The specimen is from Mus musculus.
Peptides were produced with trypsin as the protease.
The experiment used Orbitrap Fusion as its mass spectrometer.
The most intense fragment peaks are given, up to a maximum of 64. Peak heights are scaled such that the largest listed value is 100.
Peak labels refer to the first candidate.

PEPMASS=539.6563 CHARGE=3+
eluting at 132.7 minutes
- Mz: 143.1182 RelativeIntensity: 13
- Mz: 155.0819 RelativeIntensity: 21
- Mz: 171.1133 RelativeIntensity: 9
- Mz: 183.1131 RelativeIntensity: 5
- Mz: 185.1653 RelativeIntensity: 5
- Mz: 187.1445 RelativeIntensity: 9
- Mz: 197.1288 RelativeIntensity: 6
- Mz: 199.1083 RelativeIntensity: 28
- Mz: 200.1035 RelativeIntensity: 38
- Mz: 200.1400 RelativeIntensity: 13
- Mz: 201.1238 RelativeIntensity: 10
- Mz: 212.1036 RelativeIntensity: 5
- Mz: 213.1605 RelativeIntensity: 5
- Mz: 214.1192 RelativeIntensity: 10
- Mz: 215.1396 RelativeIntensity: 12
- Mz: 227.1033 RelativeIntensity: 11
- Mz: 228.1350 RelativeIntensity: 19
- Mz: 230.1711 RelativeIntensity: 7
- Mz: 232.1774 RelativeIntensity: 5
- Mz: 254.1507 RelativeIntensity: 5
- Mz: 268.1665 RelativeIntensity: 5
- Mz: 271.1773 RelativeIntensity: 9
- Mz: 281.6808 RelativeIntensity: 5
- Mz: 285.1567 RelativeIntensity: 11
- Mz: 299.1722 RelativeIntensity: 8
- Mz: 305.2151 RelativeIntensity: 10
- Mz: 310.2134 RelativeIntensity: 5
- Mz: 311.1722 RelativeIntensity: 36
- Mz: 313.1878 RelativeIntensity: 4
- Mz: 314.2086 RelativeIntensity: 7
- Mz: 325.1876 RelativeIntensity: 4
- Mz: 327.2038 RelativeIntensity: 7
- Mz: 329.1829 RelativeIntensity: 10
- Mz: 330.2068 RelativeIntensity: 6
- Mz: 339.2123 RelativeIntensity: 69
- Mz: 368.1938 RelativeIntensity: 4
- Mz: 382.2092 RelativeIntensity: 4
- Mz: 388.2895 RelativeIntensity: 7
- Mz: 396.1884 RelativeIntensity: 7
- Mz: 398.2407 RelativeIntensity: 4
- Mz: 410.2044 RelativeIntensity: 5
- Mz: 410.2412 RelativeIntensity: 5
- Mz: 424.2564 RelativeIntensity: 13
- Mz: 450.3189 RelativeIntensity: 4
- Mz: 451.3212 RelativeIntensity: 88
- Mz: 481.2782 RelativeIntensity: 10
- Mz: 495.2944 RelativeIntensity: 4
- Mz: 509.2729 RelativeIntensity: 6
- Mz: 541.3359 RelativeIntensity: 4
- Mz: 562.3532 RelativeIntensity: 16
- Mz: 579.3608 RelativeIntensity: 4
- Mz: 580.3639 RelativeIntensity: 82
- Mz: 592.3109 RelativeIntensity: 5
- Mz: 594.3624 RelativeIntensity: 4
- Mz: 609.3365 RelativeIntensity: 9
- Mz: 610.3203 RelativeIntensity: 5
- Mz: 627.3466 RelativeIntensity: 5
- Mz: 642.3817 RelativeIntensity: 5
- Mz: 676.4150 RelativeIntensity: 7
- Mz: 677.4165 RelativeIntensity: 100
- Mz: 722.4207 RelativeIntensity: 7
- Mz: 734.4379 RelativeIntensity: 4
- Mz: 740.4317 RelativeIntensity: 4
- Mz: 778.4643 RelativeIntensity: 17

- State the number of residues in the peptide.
  Residues: 13.

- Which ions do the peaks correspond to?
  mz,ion
451.3212,y(1)+
580.3639,y(2)+
677.4165,y(3)+
339.2123,y(3)++
778.4643,y(4)+
200.1035,b(3)+
299.1722,b(4)+
627.3466,b(7)+
740.4317,b(8)+
562.3532,y(2)-H2O+
281.6808,y(2)-H2O++
330.2068,y(3)-H2O++
594.3624,y(8)-NH3++
396.1884,b(5)-NH3+
509.2729,b(6)-NH3+
609.3365,b(7)-H2O+
610.3203,b(7)-NH3+
722.4207,b(8)-H2O+
271.1773,a(4)+
143.1182,int AV-CO
171.1133,int AV
183.1131,int VT-H2O
185.1653,int LV-CO
187.1445,int LT-CO
197.1288,int LT-H2O
199.1083,int TP
200.1400,int NL-CO
201.1238,int VT
213.1605,int LV
214.1192,int VN
215.1396,int LT
227.1033,int PE
228.1350,int NL
285.1567,int AVN
311.1722,int NLT-H2O
314.2086,int TLV
327.2038,int VNL
329.1829,int NLT
398.2407,int AVNL
305.2151,intact tag

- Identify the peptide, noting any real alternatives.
  GAAVNLTLVTPEK(tmtpro)
Reliability: very strong
Could also be: n/a